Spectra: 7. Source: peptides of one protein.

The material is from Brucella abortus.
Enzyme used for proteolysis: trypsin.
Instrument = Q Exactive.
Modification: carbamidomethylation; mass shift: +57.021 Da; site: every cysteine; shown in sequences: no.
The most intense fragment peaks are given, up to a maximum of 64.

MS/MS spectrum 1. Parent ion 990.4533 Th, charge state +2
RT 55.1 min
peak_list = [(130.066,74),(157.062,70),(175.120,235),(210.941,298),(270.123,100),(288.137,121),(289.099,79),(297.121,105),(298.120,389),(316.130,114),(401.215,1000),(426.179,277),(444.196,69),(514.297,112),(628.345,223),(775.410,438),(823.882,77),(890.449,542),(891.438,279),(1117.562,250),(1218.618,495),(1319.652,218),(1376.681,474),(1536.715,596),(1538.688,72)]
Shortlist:
1) EWQCGTTQVDFNLPER, 99%
What each peak is:
175.12: y1
288.14: a2
289.10: internal QC
298.12: b2-H2O
316.13: b2
401.22: y3
426.18: b3-H2O
444.20: b3
514.30: y4
628.35: y5
775.41: y6
823.88: y14-H2O^2+
890.45: y7
1117.56: y9
1218.62: y10
1319.65: y11
1376.68: y12
1536.72: y13

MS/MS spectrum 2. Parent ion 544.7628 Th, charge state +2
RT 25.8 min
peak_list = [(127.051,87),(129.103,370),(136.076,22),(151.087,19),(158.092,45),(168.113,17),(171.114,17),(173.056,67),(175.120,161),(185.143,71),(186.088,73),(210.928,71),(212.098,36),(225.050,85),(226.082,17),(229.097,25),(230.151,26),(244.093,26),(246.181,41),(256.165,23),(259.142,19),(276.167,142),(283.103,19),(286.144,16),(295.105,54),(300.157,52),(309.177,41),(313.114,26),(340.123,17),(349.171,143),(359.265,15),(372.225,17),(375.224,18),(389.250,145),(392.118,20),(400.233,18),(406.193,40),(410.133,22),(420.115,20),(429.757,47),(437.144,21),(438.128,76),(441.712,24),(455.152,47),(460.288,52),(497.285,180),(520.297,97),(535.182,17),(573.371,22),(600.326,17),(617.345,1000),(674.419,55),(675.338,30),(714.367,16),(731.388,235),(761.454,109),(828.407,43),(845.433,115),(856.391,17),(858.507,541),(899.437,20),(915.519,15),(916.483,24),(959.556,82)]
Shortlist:
1) GDANNPMLTR, 99%
What each peak is:
158.09: y1-NH3
173.06: b2
175.12: y1
186.09: internal AN
226.08: b3-H2O
244.09: b3
259.14: y2-NH3
276.17: y2
309.18: y5^2+
340.12: b4-H2O
372.23: y3-NH3
389.25: y3
455.15: b5-NH3
520.30: y4
600.33: y5-NH3
617.35: y5
714.37: y6-NH3
731.39: y6
828.41: y7-NH3
845.43: y7
899.44: y8-NH3
Probably co-isolated: KTPSTLALTR, 2+, precursor 544.33. Ions: b2 230.15, y4 460.29, y5 573.37, y6 674.42, y7 761.45, y8 858.51, y9 959.56

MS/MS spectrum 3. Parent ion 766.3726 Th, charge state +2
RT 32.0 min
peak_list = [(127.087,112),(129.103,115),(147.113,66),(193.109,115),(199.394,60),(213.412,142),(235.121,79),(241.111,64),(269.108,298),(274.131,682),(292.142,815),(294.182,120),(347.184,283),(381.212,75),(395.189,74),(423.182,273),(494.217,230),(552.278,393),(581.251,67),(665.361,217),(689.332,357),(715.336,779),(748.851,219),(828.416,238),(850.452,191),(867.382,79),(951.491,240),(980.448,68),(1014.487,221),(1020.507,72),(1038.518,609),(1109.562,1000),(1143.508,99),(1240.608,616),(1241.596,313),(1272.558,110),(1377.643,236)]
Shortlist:
1) GPHMASTGQIGNSFK, 99%
What each peak is:
127.09: a2
129.10: y1-H2O
147.11: y1
235.12: internal PH
241.11: internal HM-CO
269.11: internal HM
274.13: b3-H2O
292.14: b3
294.18: y2
381.21: y3
395.19: a4
423.18: b4
494.22: b5
552.28: y5
581.25: b6
665.36: y6
689.33: y13^2+
850.45: y8
867.38: b9
951.49: y9
980.45: b10
1020.51: y10-H2O
1038.52: y10
1109.56: y11
1240.61: y12
1377.64: y13

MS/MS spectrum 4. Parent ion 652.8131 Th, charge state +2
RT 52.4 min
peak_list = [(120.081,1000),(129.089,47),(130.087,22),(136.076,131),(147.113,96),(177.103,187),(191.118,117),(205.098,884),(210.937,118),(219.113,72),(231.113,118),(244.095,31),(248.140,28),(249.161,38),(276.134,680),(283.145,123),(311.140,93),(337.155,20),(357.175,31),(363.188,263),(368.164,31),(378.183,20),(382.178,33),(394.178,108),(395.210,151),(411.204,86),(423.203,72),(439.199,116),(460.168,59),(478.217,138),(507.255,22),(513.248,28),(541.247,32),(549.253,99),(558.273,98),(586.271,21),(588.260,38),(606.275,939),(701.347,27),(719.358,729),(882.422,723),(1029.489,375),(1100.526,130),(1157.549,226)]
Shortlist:
1) FGAFYIGADSEK, 99%
What each peak is:
120.08: imm. F
130.09: y1-NH3
136.08: imm. Y
147.11: y1
177.10: a2
191.12: internal AF-CO
205.10: b2
219.11: internal AF
244.10: internal GAD
248.14: a3
276.13: b3
283.15: internal FY-CO
311.14: internal FY
357.18: internal IGAD
363.19: y3
382.18: internal AFY
395.21: a4
423.20: b4
439.20: internal GAFY
478.22: y4
549.25: y5
558.27: a5
586.27: b5
588.26: y6-H2O
606.28: y6
701.35: y7-H2O
719.36: y7
882.42: y8
1029.49: y9
1100.53: y10
1157.55: y11

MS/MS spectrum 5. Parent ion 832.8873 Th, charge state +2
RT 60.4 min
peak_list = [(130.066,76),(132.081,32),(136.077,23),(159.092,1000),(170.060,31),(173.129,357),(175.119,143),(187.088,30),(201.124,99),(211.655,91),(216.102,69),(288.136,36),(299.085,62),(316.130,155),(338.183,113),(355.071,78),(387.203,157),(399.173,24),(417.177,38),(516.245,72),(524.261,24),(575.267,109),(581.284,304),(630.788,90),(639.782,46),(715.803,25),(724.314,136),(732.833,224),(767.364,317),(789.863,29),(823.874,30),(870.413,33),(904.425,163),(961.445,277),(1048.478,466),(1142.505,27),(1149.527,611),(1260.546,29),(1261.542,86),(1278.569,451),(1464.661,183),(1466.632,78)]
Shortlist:
1) SLWETSGHWGWYR, 99%
What each peak is:
136.08: imm. Y
159.09: imm. W
173.13: a2
175.12: y1
201.12: b2
288.14: internal WE-CO
316.13: internal WE
338.18: y2
387.20: b3
417.18: internal WET
516.25: b4
524.26: y3
575.27: y9^2+
581.28: y4
630.79: y10-H2O^2+
639.78: y10^2+
724.31: y11-NH3^2+
732.83: y11^2+
767.36: y5
823.87: parent-H2O^2+
904.43: y6
961.45: y7
1048.48: y8
1149.53: y9
1260.55: y10-H2O
1261.54: y10-NH3
1278.57: y10
1464.66: y11

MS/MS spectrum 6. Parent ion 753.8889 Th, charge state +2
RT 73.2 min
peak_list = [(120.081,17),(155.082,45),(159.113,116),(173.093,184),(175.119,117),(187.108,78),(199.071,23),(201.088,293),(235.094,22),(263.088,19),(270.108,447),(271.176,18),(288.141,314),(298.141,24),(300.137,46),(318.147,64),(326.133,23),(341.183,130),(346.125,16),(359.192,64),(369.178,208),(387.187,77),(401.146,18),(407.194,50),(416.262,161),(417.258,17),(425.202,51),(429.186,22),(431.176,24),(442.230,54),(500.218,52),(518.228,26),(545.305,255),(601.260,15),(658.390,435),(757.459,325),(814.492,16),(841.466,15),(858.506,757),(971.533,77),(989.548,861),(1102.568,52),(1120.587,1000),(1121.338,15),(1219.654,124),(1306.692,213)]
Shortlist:
1) AESVMMTVLEQIR, 99%
What each peak is:
159.11: internal SV-CO
173.09: a2
175.12: y1
187.11: internal SV
201.09: b2
235.09: internal MM-CO
263.09: internal MM
270.11: b3-H2O
271.18: y2-NH3
300.14: internal SVM-H2O
318.15: internal SVM
359.19: a4
369.18: b4-H2O
387.19: b4
416.26: y3
500.22: b5-H2O
518.23: b5
545.31: y4
658.39: y5
757.46: y6
858.51: y7
971.53: y8-H2O
989.55: y8
1102.57: y9-H2O
1120.59: y9
1219.65: y10
1306.69: y11

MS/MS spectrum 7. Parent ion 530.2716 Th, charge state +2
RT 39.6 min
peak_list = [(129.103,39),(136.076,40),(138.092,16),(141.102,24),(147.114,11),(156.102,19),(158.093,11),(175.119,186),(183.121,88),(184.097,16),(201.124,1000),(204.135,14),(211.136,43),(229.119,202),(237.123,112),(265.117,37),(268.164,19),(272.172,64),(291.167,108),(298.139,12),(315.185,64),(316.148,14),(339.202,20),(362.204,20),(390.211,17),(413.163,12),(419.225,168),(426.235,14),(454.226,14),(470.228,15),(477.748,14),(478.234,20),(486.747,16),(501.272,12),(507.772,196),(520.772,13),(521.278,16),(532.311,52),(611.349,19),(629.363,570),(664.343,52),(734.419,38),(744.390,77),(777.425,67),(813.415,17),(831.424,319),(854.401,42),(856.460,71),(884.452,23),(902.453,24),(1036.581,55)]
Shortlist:
1) DLSDPLGASGK, 99%
What each peak is:
129.10: y1-H2O
147.11: y1
201.12: a2
204.14: y2
229.12: b2
268.16: internal PLG
291.17: y3
298.14: b3-H2O
315.19: y7^2+
316.15: b3
339.20: internal PLGA
362.20: y4
419.23: y5
426.24: internal PLGAS
532.31: y6
611.35: y7-H2O
629.36: y7
744.39: y8
813.42: y9-H2O
831.42: y9

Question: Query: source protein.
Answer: Threonine--tRNA ligase (thrS, Q57D65).

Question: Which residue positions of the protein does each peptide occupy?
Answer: DLSDPLGASGK (49-59), GPHMASTGQIGNSFK (186-200), GDANNPMLTR (211-220), SLWETSGHWGWYR (305-317), AESVMMTVLEQIR (446-458), EWQCGTTQVDFNLPER (491-506), FGAFYIGADSEK (507-518).

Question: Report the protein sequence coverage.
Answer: Together they cover 90 out of 658 residues (14%).